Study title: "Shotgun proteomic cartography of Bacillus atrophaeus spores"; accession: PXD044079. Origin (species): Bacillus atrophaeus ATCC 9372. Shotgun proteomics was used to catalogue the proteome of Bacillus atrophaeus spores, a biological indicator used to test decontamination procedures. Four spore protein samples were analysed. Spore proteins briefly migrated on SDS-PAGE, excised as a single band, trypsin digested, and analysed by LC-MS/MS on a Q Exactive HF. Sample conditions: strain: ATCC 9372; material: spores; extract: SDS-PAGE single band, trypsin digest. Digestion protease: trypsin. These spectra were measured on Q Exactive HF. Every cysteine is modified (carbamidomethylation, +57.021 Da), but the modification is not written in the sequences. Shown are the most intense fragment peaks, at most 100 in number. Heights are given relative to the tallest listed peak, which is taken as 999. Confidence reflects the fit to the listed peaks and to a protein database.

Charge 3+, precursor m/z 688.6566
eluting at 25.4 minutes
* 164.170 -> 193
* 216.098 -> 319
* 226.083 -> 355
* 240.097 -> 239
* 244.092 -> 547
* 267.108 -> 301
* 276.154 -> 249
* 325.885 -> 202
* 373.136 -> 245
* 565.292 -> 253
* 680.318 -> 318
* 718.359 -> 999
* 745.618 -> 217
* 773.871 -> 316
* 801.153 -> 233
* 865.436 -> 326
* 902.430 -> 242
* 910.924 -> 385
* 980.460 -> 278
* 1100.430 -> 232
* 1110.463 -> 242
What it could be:
1. NEEQQPEKTDGKDSIMSK (very likely, 90%)
Modifications: none | Calculated monoisotopic mass: 2062.9477 Da | Error: +0.1 ppm | Backbone bonds with an ion: 7 of 17 | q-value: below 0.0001 | From protein: TepA (BATR1942_06200, A0ABM5LWH2) | Organism: Bacillus atrophaeus | Residues whose order the peaks leave open: N1-E2, P6-T9, G11-K12, S14-K18
Interpreted peaks:
m/z 216.098: a2
m/z 226.083: b2-18
m/z 244.092: b2
m/z 373.136: b3
m/z 565.292: y5
m/z 680.318: y6
m/z 718.359: y13^2
m/z 773.871: y14-17^2
m/z 865.436: y8
m/z 902.430: y16-17^2
m/z 910.924: y16^2
m/z 980.460: y9